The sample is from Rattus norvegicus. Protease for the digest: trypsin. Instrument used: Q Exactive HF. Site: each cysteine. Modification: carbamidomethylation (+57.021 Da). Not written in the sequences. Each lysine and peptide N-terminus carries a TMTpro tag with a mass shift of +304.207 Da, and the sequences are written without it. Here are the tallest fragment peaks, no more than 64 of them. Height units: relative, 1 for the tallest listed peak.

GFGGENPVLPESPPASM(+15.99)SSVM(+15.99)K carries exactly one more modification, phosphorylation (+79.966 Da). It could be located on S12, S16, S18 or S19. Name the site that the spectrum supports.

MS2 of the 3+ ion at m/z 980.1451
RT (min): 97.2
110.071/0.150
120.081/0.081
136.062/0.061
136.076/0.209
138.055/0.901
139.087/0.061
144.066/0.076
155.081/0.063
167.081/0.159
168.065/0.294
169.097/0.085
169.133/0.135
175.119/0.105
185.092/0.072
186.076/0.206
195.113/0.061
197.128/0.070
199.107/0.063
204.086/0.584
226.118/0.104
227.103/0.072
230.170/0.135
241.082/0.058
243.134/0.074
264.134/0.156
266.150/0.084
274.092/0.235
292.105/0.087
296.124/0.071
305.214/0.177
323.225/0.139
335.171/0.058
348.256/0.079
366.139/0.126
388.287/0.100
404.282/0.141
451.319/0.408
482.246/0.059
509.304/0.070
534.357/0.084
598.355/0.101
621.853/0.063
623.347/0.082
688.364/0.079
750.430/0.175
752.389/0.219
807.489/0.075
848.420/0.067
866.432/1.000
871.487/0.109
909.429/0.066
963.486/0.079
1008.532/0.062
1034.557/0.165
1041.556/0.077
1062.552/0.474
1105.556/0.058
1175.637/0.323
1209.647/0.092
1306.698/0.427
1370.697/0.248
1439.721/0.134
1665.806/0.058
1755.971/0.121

The site is S12, that is, GFGGENPVLPES(+79.97)PPASM(+15.99)SSVM(+15.99)K. Putting the modification on S12 matches y7 at 1105.556 and y10 at 1370.697; putting it on S16 does not. Evidence: y5 at 871.487, y7 at 1105.556 and y10 at 1370.697. Fits S12. Does not fit S18. y5 at 871.487, y7 at 1105.556 and y10 at 1370.697 can be explained by S12 but not by S19.

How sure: very strong, 98%
Assignments: 866.43 [b6], 1062.55 [b8], 1306.70 [y10-CH4SO], 451.32 [y1], 1175.64 [b9], 1370.70 [y10], 752.39 [b5], 305.21 [cleaved tag], 1034.56 [a8], 1439.72 [y11-H3PO4], 871.49 [y5], 598.36 [y2], 1209.65 [y9-CH4SO], 534.36 [y2-CH4SO], 266.15 [internal-PPA], 623.35 [b4], 120.08 [immonium F], 963.49 [b7], 1041.56 [y7-CH4SO], 807.49 [y5-CH4SO], 509.30 [b2], 848.42 [b6-H2O], 1105.56 [y7]